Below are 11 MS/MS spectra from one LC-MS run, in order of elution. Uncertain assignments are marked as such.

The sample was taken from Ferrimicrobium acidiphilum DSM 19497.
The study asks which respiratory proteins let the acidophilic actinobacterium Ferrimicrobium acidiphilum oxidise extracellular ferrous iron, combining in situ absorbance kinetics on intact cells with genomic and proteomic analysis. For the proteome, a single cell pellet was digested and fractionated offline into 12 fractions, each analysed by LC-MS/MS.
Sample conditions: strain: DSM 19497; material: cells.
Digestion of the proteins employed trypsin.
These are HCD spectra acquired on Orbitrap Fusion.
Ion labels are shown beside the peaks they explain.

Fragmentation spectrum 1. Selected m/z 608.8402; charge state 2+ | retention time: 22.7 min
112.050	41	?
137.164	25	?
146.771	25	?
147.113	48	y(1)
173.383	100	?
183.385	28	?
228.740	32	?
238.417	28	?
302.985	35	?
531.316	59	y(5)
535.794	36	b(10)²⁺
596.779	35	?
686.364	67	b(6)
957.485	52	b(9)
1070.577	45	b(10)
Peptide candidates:
1. VRAEMVPSSLK (confidence 0.90)
Modifications: none; Matched intensity: 47%; Bonds covered: 3 of 10

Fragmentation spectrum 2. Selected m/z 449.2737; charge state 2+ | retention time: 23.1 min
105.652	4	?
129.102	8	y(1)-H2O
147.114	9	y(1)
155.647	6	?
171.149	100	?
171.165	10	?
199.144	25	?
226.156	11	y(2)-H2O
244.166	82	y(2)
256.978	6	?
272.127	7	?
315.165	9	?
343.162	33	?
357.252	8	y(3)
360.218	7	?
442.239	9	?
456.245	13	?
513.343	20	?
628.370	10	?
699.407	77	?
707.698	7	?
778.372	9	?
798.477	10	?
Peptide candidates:
1. ALQDILPK (confidence 0.90)
Modifications: none; Matched intensity: 25%; Bonds covered: 3 of 7

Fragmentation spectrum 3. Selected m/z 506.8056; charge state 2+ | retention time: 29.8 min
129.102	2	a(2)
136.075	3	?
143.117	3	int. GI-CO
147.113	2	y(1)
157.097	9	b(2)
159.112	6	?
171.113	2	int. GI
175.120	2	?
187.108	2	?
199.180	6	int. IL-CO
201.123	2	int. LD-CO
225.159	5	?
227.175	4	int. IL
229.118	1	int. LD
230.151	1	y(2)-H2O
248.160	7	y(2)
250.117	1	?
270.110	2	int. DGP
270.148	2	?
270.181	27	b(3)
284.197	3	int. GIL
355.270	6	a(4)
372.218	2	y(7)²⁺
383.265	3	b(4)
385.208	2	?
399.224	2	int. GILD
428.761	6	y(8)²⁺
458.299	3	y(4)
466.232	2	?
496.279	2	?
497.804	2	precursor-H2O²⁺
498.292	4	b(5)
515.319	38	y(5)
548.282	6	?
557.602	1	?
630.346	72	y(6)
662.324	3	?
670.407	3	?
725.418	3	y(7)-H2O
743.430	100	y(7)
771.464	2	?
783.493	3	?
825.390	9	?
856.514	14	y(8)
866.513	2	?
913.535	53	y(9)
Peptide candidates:
1. VGILDGPITK (confidence 0.99)
Modifications: none; Matched intensity: 88%; Bonds covered: 8 of 9

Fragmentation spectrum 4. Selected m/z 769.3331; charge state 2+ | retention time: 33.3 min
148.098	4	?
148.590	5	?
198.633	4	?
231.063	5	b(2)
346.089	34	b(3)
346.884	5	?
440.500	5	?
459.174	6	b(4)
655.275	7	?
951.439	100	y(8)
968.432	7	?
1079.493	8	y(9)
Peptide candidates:
1. DDDLQPAQSMFDR (confidence 0.90)
Modifications: none; Matched intensity: 81%; Bonds covered: 4 of 12

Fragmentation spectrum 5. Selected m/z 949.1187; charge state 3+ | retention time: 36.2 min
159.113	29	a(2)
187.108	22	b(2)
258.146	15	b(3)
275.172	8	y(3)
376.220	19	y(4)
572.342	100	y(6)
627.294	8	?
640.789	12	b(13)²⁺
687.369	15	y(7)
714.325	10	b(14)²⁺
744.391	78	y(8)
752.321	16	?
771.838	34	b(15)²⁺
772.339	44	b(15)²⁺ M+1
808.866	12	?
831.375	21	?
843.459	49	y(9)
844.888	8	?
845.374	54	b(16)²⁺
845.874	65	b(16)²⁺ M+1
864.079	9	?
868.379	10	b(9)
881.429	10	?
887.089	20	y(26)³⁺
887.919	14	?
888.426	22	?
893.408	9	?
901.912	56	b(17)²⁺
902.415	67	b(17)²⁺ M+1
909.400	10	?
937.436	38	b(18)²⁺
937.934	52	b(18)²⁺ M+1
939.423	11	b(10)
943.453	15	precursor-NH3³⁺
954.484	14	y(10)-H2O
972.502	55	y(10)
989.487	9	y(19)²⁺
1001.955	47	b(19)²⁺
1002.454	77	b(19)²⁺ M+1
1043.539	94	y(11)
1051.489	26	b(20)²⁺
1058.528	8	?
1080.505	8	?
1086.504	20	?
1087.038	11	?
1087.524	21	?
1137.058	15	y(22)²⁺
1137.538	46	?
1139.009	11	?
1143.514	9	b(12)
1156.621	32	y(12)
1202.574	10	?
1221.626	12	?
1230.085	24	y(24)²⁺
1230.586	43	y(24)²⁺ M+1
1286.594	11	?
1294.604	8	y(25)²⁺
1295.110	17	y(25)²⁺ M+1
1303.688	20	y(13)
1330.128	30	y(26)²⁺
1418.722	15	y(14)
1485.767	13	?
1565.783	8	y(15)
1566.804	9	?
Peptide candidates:
1. SVAEGETGHAFGHFDFLAEVGDPVTGAK (confidence 0.99)
Modifications: none; Matched intensity: 81%; Bonds covered: 19 of 27

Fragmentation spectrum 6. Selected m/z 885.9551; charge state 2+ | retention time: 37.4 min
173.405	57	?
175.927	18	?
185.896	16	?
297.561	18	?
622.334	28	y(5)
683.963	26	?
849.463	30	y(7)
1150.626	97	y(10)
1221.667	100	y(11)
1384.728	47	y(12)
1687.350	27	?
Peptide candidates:
1. VSEAYASTLNISFNVR (confidence 0.90)
Modifications: none; Matched intensity: 65%; Bonds covered: 5 of 15

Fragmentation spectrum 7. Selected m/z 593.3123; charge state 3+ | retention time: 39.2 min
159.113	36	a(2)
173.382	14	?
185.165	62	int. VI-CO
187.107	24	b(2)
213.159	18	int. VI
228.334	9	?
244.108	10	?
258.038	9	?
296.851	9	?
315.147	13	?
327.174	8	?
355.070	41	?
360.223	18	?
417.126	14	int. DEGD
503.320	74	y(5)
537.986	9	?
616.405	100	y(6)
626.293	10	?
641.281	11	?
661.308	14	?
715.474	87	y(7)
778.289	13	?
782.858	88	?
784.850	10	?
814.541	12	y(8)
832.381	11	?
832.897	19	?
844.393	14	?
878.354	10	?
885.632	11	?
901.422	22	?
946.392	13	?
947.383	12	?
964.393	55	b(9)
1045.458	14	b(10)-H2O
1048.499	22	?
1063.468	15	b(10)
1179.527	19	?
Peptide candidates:
1. SVVDFDEGDVVIGTVVK (confidence 0.90)
Modifications: none; Matched intensity: 54%; Bonds covered: 5 of 16

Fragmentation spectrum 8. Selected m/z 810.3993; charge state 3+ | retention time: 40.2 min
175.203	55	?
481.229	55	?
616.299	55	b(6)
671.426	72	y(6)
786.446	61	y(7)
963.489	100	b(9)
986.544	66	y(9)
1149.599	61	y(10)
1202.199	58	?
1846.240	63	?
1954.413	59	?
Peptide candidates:
1. SQATEVYLATDTYEADALLQAR (confidence 0.90)
Modifications: none; Matched intensity: 59%; Bonds covered: 6 of 21

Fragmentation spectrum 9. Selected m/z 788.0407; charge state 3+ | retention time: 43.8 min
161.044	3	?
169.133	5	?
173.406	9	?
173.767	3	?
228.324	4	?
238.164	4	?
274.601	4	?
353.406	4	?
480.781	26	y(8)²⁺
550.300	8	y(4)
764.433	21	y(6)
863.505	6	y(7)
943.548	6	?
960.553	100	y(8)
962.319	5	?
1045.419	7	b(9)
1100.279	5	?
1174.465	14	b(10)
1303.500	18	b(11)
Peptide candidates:
1. VIDWDGDDEEEVPVTIFVER (confidence 0.90)
Modifications: none; Matched intensity: 79%; Bonds covered: 7 of 19

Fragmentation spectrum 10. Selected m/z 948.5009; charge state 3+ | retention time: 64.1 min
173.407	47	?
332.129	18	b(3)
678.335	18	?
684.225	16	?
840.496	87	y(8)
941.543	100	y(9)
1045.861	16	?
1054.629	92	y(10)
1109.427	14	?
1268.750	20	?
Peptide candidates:
1. EAMVAADVDSIVATMATLLTPVDVAAIR (confidence 0.60)

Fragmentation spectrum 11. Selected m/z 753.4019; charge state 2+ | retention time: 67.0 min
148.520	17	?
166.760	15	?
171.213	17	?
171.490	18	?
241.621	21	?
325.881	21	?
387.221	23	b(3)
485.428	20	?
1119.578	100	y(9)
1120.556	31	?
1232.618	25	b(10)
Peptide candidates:
1. MVRPMVEEFLVR (confidence 0.60)